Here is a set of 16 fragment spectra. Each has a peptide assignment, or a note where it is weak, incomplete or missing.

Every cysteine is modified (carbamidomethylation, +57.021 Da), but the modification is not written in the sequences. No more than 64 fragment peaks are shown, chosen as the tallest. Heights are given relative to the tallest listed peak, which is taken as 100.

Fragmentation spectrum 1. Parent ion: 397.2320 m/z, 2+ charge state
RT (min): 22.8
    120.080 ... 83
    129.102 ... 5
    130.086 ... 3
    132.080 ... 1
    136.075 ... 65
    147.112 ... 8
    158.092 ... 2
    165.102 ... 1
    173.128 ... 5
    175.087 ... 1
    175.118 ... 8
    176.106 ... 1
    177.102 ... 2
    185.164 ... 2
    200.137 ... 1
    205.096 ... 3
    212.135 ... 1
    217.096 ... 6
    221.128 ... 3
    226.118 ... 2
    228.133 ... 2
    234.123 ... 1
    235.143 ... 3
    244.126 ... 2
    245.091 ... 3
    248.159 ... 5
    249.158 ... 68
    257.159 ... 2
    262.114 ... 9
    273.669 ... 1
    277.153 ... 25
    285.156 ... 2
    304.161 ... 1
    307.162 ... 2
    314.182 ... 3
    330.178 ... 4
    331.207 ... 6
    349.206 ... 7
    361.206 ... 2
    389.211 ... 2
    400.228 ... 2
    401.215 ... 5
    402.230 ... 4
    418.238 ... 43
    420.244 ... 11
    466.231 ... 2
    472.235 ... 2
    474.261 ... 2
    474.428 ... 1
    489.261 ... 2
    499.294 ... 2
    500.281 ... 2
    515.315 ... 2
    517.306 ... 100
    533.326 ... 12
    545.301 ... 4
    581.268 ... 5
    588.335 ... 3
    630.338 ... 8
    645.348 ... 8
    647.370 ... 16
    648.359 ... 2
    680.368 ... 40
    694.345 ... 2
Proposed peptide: LYVSGVR
Chance of being right: 90%
Competing matches: n/a
Peak assignments: 136.08 -> imm(Y), 158.09 -> y1-NH3+, 175.12 -> y1+, 226.12 -> internal VSG-H2O, 244.13 -> internal VSG, 249.16 -> a2+, 257.16 -> y2-NH3+, 277.15 -> b2+, 314.18 -> y3-NH3+, 331.21 -> y3+, 400.23 -> y4-H2O+, 401.22 -> y4-NH3+, 418.24 -> y4+, 499.29 -> y5-H2O+, 500.28 -> y5-NH3+, 517.31 -> y5+, 680.37 -> y6+

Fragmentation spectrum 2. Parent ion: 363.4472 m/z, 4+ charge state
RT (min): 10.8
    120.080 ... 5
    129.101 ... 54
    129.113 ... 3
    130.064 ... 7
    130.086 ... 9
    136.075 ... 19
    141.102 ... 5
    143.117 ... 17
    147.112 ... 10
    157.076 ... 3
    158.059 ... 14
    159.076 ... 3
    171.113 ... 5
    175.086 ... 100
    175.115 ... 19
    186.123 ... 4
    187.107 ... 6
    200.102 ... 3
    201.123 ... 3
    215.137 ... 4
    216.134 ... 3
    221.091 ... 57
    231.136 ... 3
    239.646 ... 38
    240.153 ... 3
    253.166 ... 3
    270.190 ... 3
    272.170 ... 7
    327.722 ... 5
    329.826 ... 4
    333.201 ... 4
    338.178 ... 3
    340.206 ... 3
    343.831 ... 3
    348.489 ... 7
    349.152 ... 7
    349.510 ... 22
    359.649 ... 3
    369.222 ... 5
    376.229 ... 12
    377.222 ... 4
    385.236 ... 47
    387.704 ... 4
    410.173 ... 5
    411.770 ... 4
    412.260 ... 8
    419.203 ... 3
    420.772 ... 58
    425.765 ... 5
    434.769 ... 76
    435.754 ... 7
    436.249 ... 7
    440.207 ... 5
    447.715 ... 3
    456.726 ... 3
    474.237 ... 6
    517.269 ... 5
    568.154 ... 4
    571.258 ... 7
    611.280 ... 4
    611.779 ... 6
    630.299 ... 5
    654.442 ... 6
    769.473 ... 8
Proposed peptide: none found

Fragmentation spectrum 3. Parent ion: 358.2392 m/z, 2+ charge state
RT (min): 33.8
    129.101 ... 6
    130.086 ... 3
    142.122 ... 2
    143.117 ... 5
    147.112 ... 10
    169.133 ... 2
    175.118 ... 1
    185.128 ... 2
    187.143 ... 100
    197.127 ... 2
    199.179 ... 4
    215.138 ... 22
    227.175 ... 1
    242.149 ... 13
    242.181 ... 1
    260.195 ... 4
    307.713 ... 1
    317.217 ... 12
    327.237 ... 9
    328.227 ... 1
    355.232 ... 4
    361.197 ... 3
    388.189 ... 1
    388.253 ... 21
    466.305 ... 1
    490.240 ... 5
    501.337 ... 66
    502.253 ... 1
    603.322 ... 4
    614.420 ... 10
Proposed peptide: TLLAGLK
Chance of being right: 98%
Competing matches: n/a
Peak assignments: 129.10 -> y1-H2O+, 130.09 -> y1-NH3+, 147.11 -> y1+, 185.13 -> internal LA, 187.14 -> a2+, 197.13 -> b2-H2O+, 199.18 -> internal LL-CO, 215.14 -> b2+, 227.18 -> internal LL, 242.15 -> internal LAG, 260.20 -> y2+, 307.71 -> y6++, 317.22 -> y3+, 355.23 -> internal LLAG, 388.25 -> y4+, 501.34 -> y5+, 614.42 -> y6+

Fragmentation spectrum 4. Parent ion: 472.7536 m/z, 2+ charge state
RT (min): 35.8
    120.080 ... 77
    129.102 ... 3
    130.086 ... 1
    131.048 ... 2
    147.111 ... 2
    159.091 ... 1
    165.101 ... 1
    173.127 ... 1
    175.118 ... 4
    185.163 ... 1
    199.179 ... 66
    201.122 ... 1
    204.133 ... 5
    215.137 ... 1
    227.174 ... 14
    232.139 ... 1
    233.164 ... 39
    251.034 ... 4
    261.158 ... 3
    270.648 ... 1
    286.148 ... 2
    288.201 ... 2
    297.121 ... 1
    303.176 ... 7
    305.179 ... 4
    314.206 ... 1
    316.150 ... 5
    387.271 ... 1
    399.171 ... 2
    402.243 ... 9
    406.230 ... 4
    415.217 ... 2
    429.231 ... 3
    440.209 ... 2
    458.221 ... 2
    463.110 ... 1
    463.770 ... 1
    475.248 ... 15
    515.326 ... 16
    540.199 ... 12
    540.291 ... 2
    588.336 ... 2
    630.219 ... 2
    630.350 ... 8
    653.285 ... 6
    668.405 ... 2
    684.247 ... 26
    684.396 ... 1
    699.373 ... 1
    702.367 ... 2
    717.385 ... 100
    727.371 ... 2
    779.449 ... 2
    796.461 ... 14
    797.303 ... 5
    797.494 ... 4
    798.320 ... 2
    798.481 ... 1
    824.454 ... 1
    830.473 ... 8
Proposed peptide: unidentified

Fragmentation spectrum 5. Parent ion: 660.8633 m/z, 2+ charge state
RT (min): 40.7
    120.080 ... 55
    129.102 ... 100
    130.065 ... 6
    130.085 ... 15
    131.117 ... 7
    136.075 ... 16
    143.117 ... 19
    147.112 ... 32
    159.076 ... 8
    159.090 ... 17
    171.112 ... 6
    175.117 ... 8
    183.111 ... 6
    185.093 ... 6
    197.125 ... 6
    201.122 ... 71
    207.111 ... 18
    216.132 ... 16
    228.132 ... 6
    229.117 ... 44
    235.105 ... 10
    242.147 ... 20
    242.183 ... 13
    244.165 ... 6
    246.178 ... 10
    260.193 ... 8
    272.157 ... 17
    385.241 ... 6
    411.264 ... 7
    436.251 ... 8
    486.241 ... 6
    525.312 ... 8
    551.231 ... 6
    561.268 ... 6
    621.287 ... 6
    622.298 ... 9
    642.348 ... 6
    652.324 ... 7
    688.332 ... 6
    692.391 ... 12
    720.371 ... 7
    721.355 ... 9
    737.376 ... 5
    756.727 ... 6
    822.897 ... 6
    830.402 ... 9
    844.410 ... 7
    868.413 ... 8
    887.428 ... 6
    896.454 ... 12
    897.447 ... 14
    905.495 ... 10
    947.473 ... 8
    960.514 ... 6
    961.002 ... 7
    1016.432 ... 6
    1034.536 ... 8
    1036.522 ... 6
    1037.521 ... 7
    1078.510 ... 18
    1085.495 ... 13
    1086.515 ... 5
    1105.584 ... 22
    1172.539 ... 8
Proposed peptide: SKAENVFADVLK
Chance of being right: 90%
Competing matches: n/a
Peak assignments: 120.08 -> imm(F), 129.10 -> y1-H2O+, 130.09 -> y1-NH3+, 147.11 -> y1+, 216.13 -> b2+, 242.18 -> y2-H2O+, 260.19 -> y2+, 692.39 -> y6+, 830.40 -> b8-NH3+, 905.50 -> y8+, 1034.54 -> y9+, 1105.58 -> y10+

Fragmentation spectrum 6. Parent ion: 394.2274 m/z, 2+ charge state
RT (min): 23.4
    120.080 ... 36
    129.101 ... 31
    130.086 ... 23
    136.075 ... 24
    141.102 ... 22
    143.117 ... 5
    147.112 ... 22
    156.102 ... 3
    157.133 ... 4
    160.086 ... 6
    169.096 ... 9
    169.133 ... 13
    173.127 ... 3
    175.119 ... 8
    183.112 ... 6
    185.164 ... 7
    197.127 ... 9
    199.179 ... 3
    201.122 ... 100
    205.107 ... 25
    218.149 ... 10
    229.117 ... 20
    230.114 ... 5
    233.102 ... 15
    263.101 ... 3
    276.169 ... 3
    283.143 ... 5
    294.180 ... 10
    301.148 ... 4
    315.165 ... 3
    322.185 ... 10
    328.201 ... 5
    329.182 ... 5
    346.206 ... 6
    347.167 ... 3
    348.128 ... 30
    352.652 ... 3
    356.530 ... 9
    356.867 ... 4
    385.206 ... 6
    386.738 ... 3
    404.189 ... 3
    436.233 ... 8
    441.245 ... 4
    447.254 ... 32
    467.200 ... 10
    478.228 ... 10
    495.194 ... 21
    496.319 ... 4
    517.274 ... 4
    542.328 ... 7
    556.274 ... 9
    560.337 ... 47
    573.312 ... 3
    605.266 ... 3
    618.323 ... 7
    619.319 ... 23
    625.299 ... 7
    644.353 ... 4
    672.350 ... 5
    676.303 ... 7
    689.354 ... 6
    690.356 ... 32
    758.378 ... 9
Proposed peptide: not identified

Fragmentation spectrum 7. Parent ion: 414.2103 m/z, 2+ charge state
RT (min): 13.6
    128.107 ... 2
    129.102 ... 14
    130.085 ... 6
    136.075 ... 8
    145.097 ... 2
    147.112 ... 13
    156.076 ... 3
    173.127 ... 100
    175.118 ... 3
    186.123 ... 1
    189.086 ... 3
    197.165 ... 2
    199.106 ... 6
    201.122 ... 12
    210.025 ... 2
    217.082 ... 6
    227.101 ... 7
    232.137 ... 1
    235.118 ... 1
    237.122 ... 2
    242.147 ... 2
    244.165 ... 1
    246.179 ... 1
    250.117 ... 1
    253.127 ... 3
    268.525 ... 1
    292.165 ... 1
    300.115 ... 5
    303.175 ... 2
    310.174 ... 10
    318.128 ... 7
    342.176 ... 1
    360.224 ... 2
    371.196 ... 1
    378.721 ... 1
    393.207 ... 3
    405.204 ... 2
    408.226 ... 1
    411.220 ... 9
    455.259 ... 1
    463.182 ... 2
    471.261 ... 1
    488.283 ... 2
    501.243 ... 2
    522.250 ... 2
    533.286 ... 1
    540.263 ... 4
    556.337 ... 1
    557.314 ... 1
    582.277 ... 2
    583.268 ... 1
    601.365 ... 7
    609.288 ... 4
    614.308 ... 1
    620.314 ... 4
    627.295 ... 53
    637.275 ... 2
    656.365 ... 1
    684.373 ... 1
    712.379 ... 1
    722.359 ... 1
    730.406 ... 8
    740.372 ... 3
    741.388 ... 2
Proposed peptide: SLSETYK
Chance of being right: 98%
Competing matches: n/a
Peak assignments: 129.10 -> y1-H2O+, 130.09 -> y1-NH3+, 136.08 -> imm(Y), 147.11 -> y1+, 173.13 -> a2+, 189.09 -> internal SE-CO, 201.12 -> b2+, 217.08 -> internal SE, 292.17 -> y2-H2O+, 300.12 -> internal SET-H2O, 310.17 -> y2+, 318.13 -> internal SET, 393.21 -> y3-H2O+, 405.20 -> p-H2O++, 411.22 -> y3+, 522.25 -> y4-H2O+, 540.26 -> y4+, 609.29 -> y5-H2O+, 627.30 -> y5+, 740.37 -> y6+

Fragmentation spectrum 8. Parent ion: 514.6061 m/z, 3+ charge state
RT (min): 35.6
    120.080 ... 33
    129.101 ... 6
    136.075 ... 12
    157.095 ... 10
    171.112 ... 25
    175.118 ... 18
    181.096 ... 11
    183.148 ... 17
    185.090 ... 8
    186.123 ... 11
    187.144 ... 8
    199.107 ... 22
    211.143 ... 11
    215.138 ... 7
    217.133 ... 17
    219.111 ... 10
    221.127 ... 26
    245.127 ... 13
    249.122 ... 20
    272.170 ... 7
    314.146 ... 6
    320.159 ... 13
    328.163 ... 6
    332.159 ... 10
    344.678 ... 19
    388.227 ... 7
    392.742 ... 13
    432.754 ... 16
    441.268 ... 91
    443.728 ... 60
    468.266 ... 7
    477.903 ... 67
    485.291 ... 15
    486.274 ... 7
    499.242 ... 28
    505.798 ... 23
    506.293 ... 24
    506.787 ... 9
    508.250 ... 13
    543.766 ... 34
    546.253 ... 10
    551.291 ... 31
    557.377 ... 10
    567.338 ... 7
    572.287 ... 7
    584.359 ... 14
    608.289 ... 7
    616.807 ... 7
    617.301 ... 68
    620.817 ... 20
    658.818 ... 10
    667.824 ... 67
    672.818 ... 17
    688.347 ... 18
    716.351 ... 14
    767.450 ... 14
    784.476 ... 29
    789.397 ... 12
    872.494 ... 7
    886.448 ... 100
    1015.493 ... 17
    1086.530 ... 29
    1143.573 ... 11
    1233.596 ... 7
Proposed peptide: LTSPPEEIYSLHR
Chance of being right: 40%
Competing matches: n/a
Peak assignments: 136.08 -> imm(Y), 175.12 -> y1+, 187.14 -> a2+, 215.14 -> b2+, 572.29 -> y9++, 620.82 -> y10++, 1143.57 -> y9+

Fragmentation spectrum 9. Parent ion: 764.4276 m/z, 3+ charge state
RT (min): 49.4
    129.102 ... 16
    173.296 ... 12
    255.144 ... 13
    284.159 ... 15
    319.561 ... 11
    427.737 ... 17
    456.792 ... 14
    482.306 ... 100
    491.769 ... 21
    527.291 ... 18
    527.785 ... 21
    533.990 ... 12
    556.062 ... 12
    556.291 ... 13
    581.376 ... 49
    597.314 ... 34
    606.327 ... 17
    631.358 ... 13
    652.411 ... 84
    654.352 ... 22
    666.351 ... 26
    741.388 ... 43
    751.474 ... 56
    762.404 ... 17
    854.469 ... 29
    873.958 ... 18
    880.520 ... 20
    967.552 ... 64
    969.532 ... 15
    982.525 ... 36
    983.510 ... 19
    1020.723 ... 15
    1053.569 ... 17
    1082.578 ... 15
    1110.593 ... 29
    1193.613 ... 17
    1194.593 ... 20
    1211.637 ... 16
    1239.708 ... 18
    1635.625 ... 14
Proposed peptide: not identified

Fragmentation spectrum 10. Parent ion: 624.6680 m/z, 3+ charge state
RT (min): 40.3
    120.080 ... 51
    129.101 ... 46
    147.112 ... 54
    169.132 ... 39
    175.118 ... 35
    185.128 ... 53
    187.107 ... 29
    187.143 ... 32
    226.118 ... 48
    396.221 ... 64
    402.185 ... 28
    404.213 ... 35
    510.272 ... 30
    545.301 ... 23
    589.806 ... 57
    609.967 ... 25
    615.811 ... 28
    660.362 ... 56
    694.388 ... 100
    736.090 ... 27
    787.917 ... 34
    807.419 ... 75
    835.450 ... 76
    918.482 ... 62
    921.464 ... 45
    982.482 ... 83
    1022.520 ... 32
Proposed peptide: IANPLANPVM(ox)NTTSSVVK
Chance of being right: 90%
Competing matches: n/a
Peak assignments: 129.10 -> y1-H2O+, 147.11 -> y1+, 185.13 -> b2+, 396.22 -> b4+, 589.81 -> y11++, 694.39 -> b7+, 835.45 -> y8+, 918.48 -> y9-CH4SO+, 982.48 -> y9+

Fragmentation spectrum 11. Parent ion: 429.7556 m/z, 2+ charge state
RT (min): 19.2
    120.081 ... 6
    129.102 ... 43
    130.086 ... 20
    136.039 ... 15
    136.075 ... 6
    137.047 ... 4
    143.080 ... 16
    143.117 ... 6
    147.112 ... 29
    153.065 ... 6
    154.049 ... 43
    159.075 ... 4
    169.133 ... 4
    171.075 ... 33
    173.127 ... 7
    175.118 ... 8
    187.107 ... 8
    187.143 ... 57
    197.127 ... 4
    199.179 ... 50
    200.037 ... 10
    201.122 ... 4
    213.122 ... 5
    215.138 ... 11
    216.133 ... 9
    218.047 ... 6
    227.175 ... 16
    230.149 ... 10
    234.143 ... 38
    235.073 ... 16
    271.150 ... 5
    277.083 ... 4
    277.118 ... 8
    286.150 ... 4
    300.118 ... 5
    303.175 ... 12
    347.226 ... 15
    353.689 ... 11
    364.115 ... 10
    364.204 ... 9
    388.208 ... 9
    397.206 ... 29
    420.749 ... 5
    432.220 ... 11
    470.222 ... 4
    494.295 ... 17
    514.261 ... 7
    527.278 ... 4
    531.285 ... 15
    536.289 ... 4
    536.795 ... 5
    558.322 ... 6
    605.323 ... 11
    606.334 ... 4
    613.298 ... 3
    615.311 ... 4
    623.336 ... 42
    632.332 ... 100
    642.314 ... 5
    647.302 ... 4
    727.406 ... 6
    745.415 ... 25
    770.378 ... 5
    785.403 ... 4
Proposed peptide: ILTVEQR
Chance of being right: 80%
Competing matches: LITVNNGK (prob. 15%)
The evidence is split between these peptides.
Peak assignments for the leading candidate: 175.12 -> y1+, 199.18 -> a2+, 227.18 -> b2+, 286.15 -> y2-NH3+, 303.18 -> y2+, 364.20 -> y6-H2O++, 420.75 -> p-H2O++, 432.22 -> y3+, 514.26 -> y4-NH3+, 531.29 -> y4+, 615.31 -> y5-NH3+, 632.33 -> y5+, 727.41 -> y6-H2O+, 745.42 -> y6+

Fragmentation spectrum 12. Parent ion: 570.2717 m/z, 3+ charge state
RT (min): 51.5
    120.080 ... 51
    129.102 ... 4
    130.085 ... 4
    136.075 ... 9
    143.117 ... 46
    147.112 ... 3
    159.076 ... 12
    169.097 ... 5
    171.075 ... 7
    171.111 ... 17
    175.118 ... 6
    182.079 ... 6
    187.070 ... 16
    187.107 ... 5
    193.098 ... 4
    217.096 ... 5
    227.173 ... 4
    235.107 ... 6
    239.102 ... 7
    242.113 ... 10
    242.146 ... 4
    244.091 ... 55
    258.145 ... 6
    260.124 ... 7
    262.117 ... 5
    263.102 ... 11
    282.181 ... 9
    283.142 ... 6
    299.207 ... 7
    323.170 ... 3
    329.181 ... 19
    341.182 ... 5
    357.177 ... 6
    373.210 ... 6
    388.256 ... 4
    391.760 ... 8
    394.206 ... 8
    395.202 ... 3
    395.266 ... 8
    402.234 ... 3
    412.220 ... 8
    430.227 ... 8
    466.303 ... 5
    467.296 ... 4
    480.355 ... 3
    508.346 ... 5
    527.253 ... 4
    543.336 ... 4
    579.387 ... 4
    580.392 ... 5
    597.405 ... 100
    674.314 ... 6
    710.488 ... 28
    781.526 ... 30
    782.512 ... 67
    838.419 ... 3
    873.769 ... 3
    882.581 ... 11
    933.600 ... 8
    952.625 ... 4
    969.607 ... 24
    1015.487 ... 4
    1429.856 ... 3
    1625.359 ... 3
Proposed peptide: FDVFNALDLM(ox)HNEK
Chance of being right: 55%
Competing matches: n/a
Peak assignments: 120.08 -> imm(F), 129.10 -> y1-H2O+, 130.09 -> y1-NH3+, 147.11 -> y1+, 235.11 -> a2+, 258.15 -> y2-H2O+, 263.10 -> b2+, 527.25 -> y4+, 674.31 -> y11++, 1015.49 -> y8+

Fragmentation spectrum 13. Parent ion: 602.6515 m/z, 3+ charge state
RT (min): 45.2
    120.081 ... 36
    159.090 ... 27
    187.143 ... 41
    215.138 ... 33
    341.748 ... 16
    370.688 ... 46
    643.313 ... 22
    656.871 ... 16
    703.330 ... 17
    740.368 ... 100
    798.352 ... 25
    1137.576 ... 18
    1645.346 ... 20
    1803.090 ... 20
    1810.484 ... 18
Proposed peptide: TIVDPADLQLPPENQR
Chance of being right: 60%
Competing matches: n/a
Peak assignments: 187.14 -> a2+, 215.14 -> b2+, 370.69 -> y6++, 643.31 -> y5+, 740.37 -> y6+

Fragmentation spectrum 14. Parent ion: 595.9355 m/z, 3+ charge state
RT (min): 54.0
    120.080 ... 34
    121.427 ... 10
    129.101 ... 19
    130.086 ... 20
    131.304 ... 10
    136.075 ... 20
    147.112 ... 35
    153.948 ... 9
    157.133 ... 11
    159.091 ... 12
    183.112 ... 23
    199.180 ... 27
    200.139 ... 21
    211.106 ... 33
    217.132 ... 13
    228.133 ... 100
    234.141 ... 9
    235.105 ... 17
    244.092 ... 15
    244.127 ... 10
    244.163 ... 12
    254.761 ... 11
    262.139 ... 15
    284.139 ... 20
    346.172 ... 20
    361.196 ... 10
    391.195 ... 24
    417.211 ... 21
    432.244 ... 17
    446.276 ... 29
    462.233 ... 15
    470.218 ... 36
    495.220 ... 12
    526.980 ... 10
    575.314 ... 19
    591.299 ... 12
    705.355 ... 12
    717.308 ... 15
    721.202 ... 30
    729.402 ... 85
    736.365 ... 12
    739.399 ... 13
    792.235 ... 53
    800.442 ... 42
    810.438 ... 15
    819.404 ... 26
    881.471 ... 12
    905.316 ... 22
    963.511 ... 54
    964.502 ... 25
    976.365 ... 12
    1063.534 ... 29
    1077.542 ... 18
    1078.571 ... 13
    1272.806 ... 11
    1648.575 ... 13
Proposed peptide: no reliable match

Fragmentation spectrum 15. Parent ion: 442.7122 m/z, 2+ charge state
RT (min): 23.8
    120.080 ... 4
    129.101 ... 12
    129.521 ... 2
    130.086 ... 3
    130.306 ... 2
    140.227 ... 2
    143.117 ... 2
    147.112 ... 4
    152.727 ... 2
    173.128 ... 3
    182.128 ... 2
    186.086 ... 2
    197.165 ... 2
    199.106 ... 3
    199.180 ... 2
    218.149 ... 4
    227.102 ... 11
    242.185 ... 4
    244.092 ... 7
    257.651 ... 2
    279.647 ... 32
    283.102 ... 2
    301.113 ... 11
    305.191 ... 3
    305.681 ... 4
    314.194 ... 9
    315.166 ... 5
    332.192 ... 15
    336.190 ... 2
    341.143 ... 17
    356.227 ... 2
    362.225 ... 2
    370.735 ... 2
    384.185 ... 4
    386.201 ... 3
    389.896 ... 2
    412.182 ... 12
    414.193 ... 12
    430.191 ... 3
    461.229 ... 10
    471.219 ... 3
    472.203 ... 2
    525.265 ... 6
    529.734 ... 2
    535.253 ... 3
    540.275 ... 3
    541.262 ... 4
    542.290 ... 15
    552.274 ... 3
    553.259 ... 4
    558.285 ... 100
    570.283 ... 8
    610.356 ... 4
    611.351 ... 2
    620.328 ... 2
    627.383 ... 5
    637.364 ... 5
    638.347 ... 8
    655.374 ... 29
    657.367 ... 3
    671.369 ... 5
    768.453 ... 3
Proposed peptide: no confident match

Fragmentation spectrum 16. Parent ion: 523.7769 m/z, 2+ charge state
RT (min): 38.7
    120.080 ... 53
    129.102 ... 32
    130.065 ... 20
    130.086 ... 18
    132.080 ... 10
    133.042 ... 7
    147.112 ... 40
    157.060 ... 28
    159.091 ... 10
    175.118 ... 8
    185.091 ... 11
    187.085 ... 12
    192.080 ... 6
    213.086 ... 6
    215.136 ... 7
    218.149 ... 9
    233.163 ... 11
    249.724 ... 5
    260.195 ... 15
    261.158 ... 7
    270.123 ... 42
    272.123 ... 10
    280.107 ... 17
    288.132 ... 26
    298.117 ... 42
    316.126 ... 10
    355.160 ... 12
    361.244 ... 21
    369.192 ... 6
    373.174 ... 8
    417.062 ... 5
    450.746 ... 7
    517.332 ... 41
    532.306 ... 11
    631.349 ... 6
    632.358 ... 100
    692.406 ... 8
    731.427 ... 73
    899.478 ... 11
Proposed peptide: EWVDGVTLK
Chance of being right: 95%
Competing matches: n/a
Peak assignments: 129.10 -> y1-H2O+, 130.09 -> y1-NH3+, 147.11 -> y1+, 159.09 -> imm(W), 215.14 -> internal TL, 260.20 -> y2+, 272.12 -> internal VDG, 288.13 -> a2+, 298.12 -> b2-H2O+, 316.13 -> b2+, 361.24 -> y3+, 450.75 -> y8-NH3++, 517.33 -> y5+, 632.36 -> y6+, 731.43 -> y7+

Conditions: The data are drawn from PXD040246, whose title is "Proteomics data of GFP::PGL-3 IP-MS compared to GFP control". Source organism: Caenorhabditis elegans. The peptides result from digestion with trypsin. Setup: Orbitrap Exploris 480, HCD.